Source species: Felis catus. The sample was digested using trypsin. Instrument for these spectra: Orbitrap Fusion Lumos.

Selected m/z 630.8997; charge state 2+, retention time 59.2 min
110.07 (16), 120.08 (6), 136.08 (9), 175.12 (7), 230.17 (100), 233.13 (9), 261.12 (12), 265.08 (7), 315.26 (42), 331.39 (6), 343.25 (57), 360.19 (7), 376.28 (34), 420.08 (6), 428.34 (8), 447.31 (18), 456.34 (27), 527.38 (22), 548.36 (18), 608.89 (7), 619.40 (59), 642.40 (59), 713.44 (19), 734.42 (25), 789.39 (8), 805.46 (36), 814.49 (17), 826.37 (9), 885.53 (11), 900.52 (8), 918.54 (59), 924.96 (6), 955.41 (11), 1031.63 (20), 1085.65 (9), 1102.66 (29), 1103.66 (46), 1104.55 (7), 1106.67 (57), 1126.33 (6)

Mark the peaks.
y1 = 376.28, y2 = 447.31, y3 = 548.36, y4 = 619.40, y5 = 734.42, y6 = 805.46, y7 = 918.54, b1 = 343.25, b2 = 456.34, b3 = 527.38, b4 = 642.40, b5 = 713.44, b6 = 814.49, b7 = 885.53, a1 = 315.26, a2 = 428.34, whole tag = 230.17

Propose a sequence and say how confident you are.
[+229.1629]-ILADATAK[+229.1629], very strong, 99%

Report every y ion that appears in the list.
y1, y2, y3, y4, y5, y6 and y7.

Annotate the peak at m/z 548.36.
The signal at m/z 548.36 is annotated y3: the last 3 residues (TAK), charge 1+.

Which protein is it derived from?
Talin 1 (TLN1, A0ABI7X3Y4), residues 879 to 886.